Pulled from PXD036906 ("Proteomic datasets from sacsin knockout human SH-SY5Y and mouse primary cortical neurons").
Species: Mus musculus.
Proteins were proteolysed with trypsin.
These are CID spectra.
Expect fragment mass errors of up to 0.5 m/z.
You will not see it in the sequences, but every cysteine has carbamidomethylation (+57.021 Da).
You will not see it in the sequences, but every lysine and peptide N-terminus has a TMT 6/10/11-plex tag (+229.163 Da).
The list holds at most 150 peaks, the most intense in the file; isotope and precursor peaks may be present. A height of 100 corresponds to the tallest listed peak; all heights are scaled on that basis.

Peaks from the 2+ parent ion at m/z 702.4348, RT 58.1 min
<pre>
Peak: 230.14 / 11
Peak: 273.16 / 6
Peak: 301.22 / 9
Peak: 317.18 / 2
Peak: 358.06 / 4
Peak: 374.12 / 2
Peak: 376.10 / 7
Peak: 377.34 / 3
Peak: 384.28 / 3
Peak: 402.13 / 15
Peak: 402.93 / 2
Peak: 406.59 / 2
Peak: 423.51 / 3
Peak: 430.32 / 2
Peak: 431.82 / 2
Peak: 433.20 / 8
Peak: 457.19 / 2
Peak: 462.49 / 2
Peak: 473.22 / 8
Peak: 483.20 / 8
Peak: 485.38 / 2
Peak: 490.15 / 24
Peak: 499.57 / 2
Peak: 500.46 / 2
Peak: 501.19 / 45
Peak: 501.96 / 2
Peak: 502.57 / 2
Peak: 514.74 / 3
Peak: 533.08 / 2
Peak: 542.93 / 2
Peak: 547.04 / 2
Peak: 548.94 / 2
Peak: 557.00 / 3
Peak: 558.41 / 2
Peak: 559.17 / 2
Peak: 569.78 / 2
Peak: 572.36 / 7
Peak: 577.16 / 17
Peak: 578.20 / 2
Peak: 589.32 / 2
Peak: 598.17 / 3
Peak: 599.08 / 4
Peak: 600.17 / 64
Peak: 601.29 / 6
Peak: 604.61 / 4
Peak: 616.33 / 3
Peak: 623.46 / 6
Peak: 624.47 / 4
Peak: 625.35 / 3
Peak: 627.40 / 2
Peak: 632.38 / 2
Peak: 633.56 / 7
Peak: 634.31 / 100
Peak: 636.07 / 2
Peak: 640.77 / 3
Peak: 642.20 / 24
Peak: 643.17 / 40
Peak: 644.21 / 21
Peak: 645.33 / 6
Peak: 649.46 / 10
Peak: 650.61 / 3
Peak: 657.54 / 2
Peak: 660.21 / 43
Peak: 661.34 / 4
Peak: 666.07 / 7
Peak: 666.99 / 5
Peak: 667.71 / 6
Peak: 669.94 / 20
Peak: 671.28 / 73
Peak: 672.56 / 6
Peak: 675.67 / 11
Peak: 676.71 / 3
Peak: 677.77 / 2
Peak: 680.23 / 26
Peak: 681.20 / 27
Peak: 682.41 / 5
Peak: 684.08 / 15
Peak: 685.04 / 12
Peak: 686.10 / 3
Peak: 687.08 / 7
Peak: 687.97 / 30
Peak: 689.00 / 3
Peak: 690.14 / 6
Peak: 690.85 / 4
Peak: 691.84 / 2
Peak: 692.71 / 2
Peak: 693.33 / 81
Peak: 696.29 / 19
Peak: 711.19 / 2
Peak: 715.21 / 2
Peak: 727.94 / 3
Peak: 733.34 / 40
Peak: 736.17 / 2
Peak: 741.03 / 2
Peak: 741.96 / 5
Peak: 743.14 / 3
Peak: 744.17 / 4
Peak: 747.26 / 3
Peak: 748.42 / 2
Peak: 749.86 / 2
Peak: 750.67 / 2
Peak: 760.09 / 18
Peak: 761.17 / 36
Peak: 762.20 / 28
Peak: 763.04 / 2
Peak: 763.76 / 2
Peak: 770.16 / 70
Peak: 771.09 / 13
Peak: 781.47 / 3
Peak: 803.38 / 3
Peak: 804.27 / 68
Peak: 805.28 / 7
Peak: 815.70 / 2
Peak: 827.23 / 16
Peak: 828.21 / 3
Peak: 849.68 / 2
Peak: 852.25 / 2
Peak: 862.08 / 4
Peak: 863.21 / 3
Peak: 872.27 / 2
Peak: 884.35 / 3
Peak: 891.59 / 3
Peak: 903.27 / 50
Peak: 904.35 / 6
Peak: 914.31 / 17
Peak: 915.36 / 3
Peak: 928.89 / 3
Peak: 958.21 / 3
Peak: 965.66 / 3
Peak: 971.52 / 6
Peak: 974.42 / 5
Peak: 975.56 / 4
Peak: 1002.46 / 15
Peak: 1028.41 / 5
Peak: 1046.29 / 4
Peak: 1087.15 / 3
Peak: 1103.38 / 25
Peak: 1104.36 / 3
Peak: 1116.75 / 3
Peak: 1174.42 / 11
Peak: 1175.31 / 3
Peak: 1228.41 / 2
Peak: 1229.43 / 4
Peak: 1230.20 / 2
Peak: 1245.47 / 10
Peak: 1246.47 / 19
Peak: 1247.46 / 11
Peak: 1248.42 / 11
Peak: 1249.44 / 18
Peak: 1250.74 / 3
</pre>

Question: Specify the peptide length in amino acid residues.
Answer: Residue count: 11.

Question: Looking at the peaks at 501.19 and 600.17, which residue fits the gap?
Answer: The residue matching the gap of 98.98 is valine (V), residue mass 99.07.

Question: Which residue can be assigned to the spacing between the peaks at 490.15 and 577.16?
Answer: A difference of 87.01 is observed; it matches serine (S), residue mass 87.03.

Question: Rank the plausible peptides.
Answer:
1. ATVVAVGSGGK 99%

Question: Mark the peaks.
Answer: 634.31 y5, 693.33 precursor-H2O 2+, 671.28 b5, 770.16 b6, 804.27 y7, 600.17 b4, 903.27 y8, 501.19 b3, 733.34 y6, 1103.38 y10, 490.15 y3, 577.16 y4, 914.31 b8, 827.23 b7, 1002.46 y9, 402.13 b2, 771.09 b6 isotope, 301.22 b1, 473.22 a3 or y3-NH3, 433.20 y2, 483.20 b3-H2O, 376.10 y1, 805.28 y7 isotope, 904.35 y8 isotope, 971.52 b9, 601.29 b4 isotope, 1028.41 b10, 828.21 b7 isotope, 915.36 b8 isotope, 1104.36 y10 isotope, 374.12 a2, 402.93 b2 isotope, 578.20 y4 isotope